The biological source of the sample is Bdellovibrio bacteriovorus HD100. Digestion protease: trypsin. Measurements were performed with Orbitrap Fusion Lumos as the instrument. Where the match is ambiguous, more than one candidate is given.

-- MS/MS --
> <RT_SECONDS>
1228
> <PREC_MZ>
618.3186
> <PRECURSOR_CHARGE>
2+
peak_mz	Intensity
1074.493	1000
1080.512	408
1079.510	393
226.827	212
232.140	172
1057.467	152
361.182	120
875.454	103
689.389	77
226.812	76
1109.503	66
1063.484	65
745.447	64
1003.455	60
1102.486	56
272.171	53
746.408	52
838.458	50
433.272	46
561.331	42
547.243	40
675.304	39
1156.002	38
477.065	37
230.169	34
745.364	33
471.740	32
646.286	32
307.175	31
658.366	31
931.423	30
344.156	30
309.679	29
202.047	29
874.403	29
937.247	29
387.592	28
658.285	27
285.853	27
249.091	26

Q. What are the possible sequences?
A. [TMTpro]-GAQGAGEEGR
Posterior probability: 99%

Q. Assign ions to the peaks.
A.
- y2, 232.140
- y3-17, 344.156
- y3, 361.182
- b2, 433.272
- y5, 547.243
- b3, 561.331
- y7, 675.304
- b5, 689.389
- b6, 746.408
- y9, 874.403
- b7, 875.454

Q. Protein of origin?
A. Thiosulfate sulfurtransferase (sseA, Q6MKQ0), residues 109 to 118.

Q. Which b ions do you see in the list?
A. b2, b3, b5, b6 and b7.